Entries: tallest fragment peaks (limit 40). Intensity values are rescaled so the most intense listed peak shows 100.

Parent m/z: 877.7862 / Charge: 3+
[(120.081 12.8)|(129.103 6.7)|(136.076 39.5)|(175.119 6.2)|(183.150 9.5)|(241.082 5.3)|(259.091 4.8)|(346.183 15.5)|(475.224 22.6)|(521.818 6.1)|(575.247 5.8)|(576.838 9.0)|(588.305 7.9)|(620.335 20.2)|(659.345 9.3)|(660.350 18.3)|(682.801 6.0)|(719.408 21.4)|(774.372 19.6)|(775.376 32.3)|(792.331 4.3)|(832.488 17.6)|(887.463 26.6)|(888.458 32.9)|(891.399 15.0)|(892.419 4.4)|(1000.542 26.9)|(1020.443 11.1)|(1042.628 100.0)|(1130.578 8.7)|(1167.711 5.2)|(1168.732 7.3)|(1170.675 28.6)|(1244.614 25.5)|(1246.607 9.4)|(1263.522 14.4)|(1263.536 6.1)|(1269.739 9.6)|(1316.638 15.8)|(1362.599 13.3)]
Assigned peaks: {"y_1": 175.12, "internal EE-H2O": 241.08, "internal EE": 259.09, "y_10++": 521.82, "b_10++": 575.25, "y_11-H2O++": 576.84, "y_6": 620.34, "y_7": 719.41, "b_7": 792.33, "y_8": 832.49, "b_8": 891.40, "b_9": 1020.44, "y_10": 1042.63, "y_11": 1170.68, "b_11": 1263.54, "y_12": 1269.74, "b_12": 1362.60}
Putative IDs:
* KGC(cam)VTDMVEENVVQPLLVSTSAVR | confident, 99%
Mods: carbamidomethylation on C3
Elemental formula: C111H191N31O38S2
Explained intensity: 43%
Bond coverage: 12 of 23
Organism: Trypanosoma brucei
Measured neutral mass: 2630.337 Da
Order not fixed by the main ion series: K1-M7, P15-L16, S19-V23

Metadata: organism=Trypanosoma brucei. Protease for the digest: trypsin. Mass spectrometer used: Q Exactive. Processing: isotope clusters collapsed and converted to charge 1; other peaks left as measured.